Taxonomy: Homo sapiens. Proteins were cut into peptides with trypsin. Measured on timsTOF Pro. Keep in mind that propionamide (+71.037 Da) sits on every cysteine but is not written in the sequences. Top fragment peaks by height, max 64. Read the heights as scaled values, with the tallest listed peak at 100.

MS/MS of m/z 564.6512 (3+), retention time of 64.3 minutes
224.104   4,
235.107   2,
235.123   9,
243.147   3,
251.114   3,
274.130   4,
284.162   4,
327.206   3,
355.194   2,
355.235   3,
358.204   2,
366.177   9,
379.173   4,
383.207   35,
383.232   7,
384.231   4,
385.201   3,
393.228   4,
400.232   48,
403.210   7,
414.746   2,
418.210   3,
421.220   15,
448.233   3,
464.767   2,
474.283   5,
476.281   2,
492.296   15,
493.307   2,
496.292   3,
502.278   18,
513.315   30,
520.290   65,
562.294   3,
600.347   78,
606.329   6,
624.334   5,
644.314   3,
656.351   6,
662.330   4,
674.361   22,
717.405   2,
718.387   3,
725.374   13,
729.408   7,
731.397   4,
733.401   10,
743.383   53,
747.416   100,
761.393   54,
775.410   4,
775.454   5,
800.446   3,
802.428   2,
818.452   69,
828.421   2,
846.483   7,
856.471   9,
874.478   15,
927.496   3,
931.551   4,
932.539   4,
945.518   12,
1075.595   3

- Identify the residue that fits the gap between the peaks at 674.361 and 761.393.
  It works out to 87.032, which fits serine (S) (residue mass 87.032).

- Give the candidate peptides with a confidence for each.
  HPSVVPGSIAFSLPQR
ID confidence: 99%

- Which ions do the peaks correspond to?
  747.42 y6; 600.35 y5; 818.45 y7; 520.29 b5; 761.39 b8; 743.38 b8-H2O; 400.23 y3; 383.21 y3-NH3; 513.32 y4; 674.36 b7; 502.28 b5-H2O; 492.30 a5; 421.22 b4; 874.48 b9; 945.52 b10; 733.40 a8; 856.47 b9-H2O; 235.12 b2; 403.21 b4-H2O; 729.41 y14(2+); 383.23 int(PSVV); 846.48 a9; 656.35 b7-H2O; 393.23 a4; 931.55 y8; 284.16 int(PSV); 800.45 y7-H2O; 927.50 b10-H2O; 496.29 y4-NH3; 1075.60 y10; 235.11 int(FS)

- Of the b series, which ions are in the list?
  b2, b4, b5, b7, b8, b9 and b10.